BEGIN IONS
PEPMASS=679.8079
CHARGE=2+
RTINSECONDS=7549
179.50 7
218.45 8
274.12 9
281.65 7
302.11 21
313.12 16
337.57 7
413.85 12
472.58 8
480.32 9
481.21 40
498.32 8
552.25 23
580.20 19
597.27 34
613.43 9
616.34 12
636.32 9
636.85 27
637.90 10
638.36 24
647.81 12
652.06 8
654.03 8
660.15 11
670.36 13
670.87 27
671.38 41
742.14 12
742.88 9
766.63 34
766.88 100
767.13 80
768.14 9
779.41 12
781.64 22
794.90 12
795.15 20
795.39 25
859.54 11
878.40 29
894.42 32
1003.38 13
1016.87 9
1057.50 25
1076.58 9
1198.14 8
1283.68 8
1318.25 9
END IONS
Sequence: DWYDVKAPAM[Oxidation]F
Assignment confidence: 99%
Formula: C64H87N13O18S | Calculated mass: 1357.6013 Da | Mass error: -0.0 ppm | Intensity explained: 31% | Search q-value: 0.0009 | Organism: Homo sapiens | Neutral mass: 1357.601 Da | Residues the ladder does not order: D1-W2, V5-K6, P8-A9
Peaks accounted for: 274.12 a2; 302.11 b2; 313.12 y2; 481.21 y4; 552.25 y5; 580.20 b4; 597.27 b10 2+; 616.34 y6-CH4SO; 647.81 precursor-CH4SO 2+; 779.41 y7; 878.40 b7; 894.42 y8; 1057.50 y9

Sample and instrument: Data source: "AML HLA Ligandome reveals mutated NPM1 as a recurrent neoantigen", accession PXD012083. Sample species: Homo sapiens. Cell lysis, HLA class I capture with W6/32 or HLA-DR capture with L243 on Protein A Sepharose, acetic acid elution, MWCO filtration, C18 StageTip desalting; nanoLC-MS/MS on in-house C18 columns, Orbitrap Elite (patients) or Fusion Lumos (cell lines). Sample conditions: material: peripheral blood mononuclear cells; clinical group: acute myeloid leukemia; extract: HLA-bound peptides (immunoprecipitation). Undigested sample; no protease applied. Fragmented by CID.